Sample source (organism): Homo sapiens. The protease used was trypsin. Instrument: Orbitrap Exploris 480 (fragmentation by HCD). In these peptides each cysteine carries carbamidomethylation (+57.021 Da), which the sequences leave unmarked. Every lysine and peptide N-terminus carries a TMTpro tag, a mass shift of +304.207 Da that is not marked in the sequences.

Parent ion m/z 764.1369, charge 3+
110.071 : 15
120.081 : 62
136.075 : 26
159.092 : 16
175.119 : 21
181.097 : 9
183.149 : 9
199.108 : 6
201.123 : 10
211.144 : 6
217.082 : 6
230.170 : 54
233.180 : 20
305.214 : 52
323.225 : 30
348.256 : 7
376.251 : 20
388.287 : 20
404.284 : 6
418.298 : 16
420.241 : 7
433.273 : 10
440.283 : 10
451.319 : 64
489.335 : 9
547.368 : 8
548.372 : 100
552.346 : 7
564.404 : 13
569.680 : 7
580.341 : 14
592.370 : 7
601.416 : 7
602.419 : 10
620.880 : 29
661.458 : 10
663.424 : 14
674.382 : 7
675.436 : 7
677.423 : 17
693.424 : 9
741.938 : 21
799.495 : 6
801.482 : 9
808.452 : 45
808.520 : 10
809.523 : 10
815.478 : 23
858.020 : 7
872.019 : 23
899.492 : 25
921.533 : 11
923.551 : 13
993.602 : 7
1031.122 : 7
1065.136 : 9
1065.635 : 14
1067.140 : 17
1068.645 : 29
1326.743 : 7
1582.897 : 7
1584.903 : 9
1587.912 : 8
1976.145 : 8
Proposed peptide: no confident match